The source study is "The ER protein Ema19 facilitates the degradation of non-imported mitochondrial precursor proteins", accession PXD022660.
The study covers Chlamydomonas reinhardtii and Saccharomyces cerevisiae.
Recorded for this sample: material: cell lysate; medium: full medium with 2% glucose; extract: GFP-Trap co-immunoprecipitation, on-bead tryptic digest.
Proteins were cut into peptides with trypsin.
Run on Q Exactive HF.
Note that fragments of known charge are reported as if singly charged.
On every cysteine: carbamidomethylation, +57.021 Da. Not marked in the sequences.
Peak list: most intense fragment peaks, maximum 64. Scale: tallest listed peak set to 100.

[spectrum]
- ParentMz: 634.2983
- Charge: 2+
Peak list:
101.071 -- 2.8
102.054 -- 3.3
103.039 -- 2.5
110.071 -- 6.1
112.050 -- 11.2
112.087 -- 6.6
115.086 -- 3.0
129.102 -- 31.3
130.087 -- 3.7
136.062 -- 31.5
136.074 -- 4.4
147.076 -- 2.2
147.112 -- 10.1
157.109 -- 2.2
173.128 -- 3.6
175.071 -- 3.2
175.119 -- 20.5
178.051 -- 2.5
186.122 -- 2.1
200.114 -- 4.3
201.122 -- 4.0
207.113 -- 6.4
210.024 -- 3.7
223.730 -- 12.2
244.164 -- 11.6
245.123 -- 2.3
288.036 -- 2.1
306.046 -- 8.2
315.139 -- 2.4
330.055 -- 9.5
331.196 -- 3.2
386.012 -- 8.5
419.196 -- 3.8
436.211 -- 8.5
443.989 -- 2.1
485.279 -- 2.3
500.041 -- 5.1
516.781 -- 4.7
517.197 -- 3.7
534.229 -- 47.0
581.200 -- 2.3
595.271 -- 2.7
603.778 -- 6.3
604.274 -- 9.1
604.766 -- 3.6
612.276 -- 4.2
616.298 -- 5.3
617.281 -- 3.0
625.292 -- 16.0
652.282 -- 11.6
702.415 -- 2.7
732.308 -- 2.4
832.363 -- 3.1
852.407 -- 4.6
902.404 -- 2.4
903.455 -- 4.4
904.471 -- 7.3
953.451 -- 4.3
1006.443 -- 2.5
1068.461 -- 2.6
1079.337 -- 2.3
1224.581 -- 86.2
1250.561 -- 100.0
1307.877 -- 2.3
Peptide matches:
- [Carbamyl]-RDTSLSESSSR - 80%
Precursor neutral mass: 1266.582 Da
What each peak is:
  102.054 imm. E
  112.087 imm. R-NH3
  157.109 y1-H2O
  175.119 y1
  200.114 b1
  245.123 y2-NH3
  315.139 b2
  419.196 y4-NH3
  436.211 y4
  616.298 b5
  625.292 precursor-H2O^2
  652.282 y6
  832.363 b7
  852.407 y8
  953.451 y9
  1006.443 b9
  1068.461 y10